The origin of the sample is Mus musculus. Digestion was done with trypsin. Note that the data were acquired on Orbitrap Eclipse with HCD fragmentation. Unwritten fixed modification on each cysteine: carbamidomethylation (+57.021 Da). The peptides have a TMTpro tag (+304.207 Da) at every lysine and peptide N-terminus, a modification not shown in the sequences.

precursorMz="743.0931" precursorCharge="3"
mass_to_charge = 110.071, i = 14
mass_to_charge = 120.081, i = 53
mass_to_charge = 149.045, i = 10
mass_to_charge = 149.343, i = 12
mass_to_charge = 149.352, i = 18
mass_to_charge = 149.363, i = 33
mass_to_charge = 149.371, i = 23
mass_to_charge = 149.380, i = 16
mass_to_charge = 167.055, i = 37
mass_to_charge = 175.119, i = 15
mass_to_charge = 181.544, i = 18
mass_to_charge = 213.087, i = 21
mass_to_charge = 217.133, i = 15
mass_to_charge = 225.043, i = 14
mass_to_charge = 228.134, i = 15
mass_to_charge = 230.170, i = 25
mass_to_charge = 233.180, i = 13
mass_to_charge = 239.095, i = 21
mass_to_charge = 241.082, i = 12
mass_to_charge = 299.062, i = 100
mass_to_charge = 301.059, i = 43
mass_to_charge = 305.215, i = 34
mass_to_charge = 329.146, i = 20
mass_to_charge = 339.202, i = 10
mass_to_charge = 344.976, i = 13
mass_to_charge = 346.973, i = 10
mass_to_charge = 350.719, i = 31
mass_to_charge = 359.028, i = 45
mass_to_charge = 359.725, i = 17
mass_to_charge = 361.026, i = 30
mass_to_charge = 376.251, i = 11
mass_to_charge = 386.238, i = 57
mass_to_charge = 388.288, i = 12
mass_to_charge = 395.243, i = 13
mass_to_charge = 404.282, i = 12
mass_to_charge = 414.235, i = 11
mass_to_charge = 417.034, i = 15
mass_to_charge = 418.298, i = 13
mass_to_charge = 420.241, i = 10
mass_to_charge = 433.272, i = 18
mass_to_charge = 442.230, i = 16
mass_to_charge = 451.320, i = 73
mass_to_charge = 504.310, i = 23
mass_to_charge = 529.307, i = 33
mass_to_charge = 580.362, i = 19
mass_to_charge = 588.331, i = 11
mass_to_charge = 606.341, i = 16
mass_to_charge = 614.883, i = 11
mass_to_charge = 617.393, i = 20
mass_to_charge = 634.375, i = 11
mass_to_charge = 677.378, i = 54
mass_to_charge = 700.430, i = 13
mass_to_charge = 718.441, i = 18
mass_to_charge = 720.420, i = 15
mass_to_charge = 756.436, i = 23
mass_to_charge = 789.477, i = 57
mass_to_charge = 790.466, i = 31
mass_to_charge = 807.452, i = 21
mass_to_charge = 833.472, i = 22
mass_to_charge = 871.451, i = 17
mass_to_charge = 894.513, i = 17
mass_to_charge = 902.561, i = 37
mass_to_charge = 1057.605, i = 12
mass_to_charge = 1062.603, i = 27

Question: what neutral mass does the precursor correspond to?
2226.257 Da = 3 × (m/z − 1.00728).

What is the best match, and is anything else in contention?
QAITALLNVQSGM[+15.9949]EK
How sure: 99%

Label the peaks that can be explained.
451.320 y1, 580.362 y2, 871.451 y5, 433.272 b1, 504.310 b2, 617.393 b3, 718.441 b4, 789.477 b5, 902.561 b6, 720.420 y4-CH4SO, 807.452 y5-CH4SO, 700.430 b4-H2O, 305.215 tag ion

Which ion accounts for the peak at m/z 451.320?
Ion: y1. m/z: 451.320. Corresponds to the last residue (K), charge 1+.